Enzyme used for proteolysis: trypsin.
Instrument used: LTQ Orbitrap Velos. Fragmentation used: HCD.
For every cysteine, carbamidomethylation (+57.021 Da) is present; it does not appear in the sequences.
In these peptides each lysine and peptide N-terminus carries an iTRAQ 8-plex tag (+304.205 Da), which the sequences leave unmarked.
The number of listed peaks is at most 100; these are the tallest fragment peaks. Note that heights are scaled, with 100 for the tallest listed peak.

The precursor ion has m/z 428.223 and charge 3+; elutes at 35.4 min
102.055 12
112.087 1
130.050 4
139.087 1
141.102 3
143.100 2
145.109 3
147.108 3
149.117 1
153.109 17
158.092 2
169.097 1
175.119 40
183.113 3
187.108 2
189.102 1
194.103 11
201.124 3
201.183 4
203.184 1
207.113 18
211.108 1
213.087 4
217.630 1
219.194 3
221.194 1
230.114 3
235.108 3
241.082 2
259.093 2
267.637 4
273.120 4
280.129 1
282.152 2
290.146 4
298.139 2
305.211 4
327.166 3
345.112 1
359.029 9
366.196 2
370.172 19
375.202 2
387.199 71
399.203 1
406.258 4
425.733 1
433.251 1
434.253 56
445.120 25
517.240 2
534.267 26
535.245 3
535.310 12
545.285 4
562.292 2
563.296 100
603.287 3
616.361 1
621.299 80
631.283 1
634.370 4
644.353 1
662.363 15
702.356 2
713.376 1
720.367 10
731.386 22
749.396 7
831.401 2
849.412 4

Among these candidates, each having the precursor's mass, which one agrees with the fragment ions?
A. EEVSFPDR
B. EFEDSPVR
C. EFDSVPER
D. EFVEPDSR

A fits best.

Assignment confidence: 0.99
Fragment annotation: 175.119 y1 | 290.146 y2 | 387.199 y3 | 194.103 y3++ | 534.267 y4 | 267.637 y4++ | 621.299 y5 | 720.367 y6 | 849.412 y7 | 434.253 b1 | 563.296 b2 | 662.363 b3 | 749.396 b4 | 158.092 y1-NH3 | 273.120 y2-NH3 | 370.172 y3-NH3 | 517.240 y4-NH3 | 603.287 y5-H2O | 702.356 y6-H2O | 831.401 y7-H2O | 545.285 b2-H2O | 644.353 b3-H2O | 731.386 b4-H2O | 406.258 a1 | 634.370 a3 | 169.097 internal VS-H2O | 187.108 internal VS | 207.113 internal SF-CO | 213.087 internal PD | 235.108 internal SF | 102.055 immonium E | 112.087 immonium R-NH3 | 305.211 cleaved tag